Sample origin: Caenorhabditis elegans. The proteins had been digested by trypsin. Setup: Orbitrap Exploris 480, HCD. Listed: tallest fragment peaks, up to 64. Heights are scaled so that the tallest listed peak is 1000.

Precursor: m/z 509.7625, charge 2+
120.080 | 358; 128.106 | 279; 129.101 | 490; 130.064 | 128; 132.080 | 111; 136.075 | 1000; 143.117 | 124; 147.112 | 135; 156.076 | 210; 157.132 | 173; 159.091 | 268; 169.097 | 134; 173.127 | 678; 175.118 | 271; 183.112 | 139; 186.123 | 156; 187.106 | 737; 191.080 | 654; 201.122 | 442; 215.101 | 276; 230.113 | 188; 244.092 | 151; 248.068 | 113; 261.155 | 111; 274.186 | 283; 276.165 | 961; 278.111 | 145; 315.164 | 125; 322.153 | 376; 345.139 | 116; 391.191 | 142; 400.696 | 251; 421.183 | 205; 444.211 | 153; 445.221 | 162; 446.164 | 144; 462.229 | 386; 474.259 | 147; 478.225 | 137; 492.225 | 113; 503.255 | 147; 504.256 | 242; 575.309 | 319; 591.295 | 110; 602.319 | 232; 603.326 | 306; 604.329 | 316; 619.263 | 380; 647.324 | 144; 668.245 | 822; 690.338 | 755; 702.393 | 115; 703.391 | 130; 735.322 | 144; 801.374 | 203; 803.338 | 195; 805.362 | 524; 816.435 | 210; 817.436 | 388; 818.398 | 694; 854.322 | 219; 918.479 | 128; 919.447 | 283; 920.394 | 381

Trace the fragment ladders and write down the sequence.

The precursor m/z of 509.7625 at charge 2+ translates to a neutral mass of 1017.510 Da.

y ions, from the C-terminus, starting at water plus a proton (19.018):
y1 175.118: +156.100 = R
y2 276.165: +101.047 = T
y3 391.191: +115.026 = D
y4 462.229: +71.038 = A
y5 575.309: +113.080 = L/I
y6 690.338: +115.029 = D
y7 818.398: +128.060 = Q
y8 919.447: +101.049 = T
MH+ exceeds the last y ion by 99.07, corresponding to V

Start at 1.007 (a proton) and follow the b series from the N-terminus:
b2 201.122: +200.115 = a mass that would fit L/I + S, or T + V
b4 444.211: +243.089 = a mass that would fit D + Q, or E + N, or G + W

VTQDIADTR matches; calculated mass 1017.509 Da. The ladders do not distinguish L from I.

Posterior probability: 99%
Ion assignments:
* 173.127 = a2
* 175.118 = y1
* 183.112 = b2-H2O
* 201.122 = b2
* 276.165 = y2
* 345.139 = internal TQD
* 391.191 = y3
* 400.696 = y7-H2O(2+)
* 444.211 = b4
* 462.229 = y4
* 575.309 = y5
* 690.338 = y6
* 801.374 = y7-NH3
* 818.398 = y7
* 919.447 = y8